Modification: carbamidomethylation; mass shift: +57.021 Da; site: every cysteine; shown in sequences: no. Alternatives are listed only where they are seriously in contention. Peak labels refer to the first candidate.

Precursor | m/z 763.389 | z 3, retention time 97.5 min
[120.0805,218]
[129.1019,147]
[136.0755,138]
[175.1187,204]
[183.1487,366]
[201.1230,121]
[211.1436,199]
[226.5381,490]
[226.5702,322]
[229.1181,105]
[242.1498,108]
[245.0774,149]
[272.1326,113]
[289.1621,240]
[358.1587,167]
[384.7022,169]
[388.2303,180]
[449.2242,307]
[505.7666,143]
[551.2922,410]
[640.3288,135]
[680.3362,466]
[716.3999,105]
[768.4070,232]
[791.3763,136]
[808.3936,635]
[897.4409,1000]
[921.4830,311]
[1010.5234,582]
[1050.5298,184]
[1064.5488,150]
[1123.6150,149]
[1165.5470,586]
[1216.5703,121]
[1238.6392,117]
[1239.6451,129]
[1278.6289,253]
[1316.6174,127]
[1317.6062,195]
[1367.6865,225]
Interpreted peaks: 175.1187 -> y1 +R; 289.1621 -> y2 +N; 388.2303 -> y3 +V; 551.2922 -> y4 +Y; 680.3362 -> y5 +E; 808.3936 -> y6 +Q; 921.4830 -> y7 +L; 1050.5298 -> y8 +E; 1165.5470 -> y9 +D; 1278.6289 -> y10 +I; 201.1230 -> b2 +LS; 768.4070 -> b7; 384.7022 -> b7 2+; 897.4409 -> b8 +E; 449.2242 -> b8 2+; 1010.5234 -> b9 +I; 505.7666 -> b9 2+; 1123.6150 -> b10 +I; 1238.6392 -> b11 +D; 1367.6865 -> b12 +E; 272.1326 -> y2-NH3; 791.3763 -> y6-NH3; 229.1181 -> internal ID; 242.1498 -> internal LQ; 245.0774 -> internal DE; 358.1587 -> internal IDE; 136.0755 -> Y immonium; 1239.6451 -> b11 13C
First choice: LSRPDAQEIIDELQEYVNR
Assignment confidence: firm, 99%
Formula: C98H158N28O35
Theoretical neutral mass: 2287.1444 Da
Matched intensity: 75%
Cleavages seen: 13 of 18
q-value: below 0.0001
Organism: Fervidobacterium pennivorans
Neutral mass: 2287.145 Da
Termini: one end was not made by the enzyme
Stretches of unproven order: L1-S2, R3-Q7

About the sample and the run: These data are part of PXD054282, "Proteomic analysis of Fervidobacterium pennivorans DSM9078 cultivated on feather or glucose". Source organism: Fervidobacterium pennivorans DSM 9078. Sample details: strain: DSM 9078; genome: CP003260. Protease for the digest: trypsin. The instrument was Orbitrap Exploris 480.